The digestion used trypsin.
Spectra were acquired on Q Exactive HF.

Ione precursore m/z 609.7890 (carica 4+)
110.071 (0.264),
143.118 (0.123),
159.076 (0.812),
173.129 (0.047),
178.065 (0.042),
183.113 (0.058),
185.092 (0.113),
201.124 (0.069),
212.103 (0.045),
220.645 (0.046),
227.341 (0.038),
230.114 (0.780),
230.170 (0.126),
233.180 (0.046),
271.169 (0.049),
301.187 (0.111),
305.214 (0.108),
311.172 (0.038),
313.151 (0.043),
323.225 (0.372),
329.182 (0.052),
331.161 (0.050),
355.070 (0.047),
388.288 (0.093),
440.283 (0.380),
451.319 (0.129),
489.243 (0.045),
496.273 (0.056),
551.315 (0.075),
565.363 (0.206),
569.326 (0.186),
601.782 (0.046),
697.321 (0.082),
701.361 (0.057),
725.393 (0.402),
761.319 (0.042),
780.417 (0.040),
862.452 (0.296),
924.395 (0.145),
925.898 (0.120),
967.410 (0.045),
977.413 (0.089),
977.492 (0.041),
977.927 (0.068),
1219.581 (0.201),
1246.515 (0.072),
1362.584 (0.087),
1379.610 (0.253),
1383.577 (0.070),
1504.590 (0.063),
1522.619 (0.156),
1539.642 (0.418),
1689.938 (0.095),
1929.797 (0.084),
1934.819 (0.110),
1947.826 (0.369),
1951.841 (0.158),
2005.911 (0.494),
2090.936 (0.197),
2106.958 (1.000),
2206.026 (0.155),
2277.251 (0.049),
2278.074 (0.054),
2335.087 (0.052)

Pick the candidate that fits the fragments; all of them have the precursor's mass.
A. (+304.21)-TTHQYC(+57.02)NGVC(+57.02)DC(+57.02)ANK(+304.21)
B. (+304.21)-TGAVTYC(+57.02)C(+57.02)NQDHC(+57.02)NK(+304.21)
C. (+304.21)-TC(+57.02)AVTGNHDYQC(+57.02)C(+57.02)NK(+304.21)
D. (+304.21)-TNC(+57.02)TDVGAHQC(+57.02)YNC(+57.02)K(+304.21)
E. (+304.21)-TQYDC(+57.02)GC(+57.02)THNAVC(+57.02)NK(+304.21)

Answer: B

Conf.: near certain
Matched peaks: 1539.642 = y9 | 725.393 = y3 | 862.452 = y4 | 110.071 = imm H | 1379.610 = y8 | 565.363 = y2 | 1219.581 = y7 | 1522.619 = y9-NH3 | 451.319 = y1 | 305.214 = intact tag | 1362.584 = y8-NH3 | 329.182 = internal GAVT | 601.782 = y7-NH3²⁺ | 489.243 = y5²⁺ | 761.319 = y9-H2O²⁺